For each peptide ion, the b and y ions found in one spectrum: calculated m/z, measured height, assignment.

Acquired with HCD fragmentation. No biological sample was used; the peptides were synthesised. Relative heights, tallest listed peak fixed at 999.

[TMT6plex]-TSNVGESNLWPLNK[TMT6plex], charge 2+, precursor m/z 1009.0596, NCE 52
331.218 | 629 (b(1))
376.276 | 260 (y(1))
418.250 | 509 (b(2))
490.319 | 150 (y(2))
532.293 | 999 (b(3))
631.361 | 230 (b(4))
688.383 | 240 (b(5))
700.456 | 80 (y(4))
817.425 | 180 (b(6))
904.457 | 80 (b(7))
1018.500 | 90 (b(8))

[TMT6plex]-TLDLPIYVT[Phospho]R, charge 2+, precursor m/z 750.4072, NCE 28
175.119 | 400 (y(1))
331.218 | 130 (b(1))
444.302 | 70 (b(2))
559.329 | 999 (b(3))
672.413 | 310 (b(4))
769.466 | 30 (b(5))
828.402 | 40 (y(6))
882.550 | 160 (b(6))
941.486 | 120 (y(7))
1045.613 | 90 (b(7))
1144.682 | 90 (b(8))

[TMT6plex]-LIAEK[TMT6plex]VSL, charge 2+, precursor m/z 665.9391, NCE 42
219.134 | 20 (y(2))
343.254 | 999 (b(1))
456.338 | 500 (b(2))
507.342 | 330 (b(5)++)
527.375 | 300 (b(3))
556.876 | 180 (b(6)++)
600.392 | 80 (b(7)++)
656.418 | 350 (b(4))
675.460 | 200 (y(4))
804.503 | 120 (y(5))
875.540 | 280 (y(6))
988.624 | 190 (y(7))

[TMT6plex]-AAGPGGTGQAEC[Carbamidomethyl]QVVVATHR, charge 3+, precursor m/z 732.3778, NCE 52
175.119 | 410 (y(1))
301.207 | 410 (b(1))
312.178 | 110 (y(2))
372.244 | 430 (b(2))
413.226 | 60 (y(3))
429.266 | 999 (b(3))
484.263 | 100 (y(4))
526.319 | 40 (b(4))
583.340 | 350 (b(5))
640.362 | 260 (b(6))
682.399 | 90 (y(6))
741.409 | 90 (b(7))
781.468 | 40 (y(7))
798.431 | 70 (b(8))
909.526 | 20 (y(8))
926.489 | 50 (b(9))
997.526 | 10 (b(10))
1069.557 | 10 (y(9))